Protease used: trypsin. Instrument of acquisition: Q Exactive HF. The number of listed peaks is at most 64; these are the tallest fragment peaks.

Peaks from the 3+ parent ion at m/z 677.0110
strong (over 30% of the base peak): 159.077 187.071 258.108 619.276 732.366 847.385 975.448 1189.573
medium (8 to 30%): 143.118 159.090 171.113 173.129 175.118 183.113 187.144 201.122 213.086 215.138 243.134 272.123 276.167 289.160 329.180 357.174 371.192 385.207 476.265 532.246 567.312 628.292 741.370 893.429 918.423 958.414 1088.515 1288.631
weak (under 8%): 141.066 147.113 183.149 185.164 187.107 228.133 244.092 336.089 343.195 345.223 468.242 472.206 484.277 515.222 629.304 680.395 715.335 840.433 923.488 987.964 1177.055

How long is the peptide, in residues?
Its length is 20 residues.

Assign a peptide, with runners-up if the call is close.
DAAVGDVIVTLGADLSNENR
Assignment confidence: 99%
Other possibilities: -

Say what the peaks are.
{"internal-AV-CO": 143.12, "a2": 159.08, "internal-AV": 171.11, "internal-VT-CO": 173.13, "y1": 175.12, "internal-VT-H2O": 183.11, "b2": 187.07, "internal-TL-CO": 187.14, "internal-VT": 201.12, "internal-TL": 215.14, "internal-AVG": 228.13, "internal-NE": 244.09, "b3": 258.11, "internal-VGD": 272.12, "y2": 289.16, "a4": 329.18, "internal-TLGA": 343.20, "b4": 357.17, "internal-VGDV": 371.19, "internal-GDVI": 385.21, "y4-NH3": 515.22, "y4": 532.25, "y5": 619.28, "b7": 628.29, "y6-NH3": 715.34, "y6": 732.37, "b8": 741.37, "b9": 840.43, "y7": 847.39, "y8": 918.42, "b10-H2O": 923.49, "y9-NH3": 958.41, "y9": 975.45, "y10": 1088.52, "y11": 1189.57, "y12": 1288.63}

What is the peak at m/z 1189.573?
The peak at m/z 1189.573 is assigned to y11, which represents the last 11 residues (TLGADLSNENR), charge 1+.

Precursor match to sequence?
Error in ppm: -0.6 (calculated m/z 677.0114).

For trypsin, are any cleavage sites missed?
The peptide contains none.

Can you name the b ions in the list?
b2, b3, b4, b7, b8 and b9.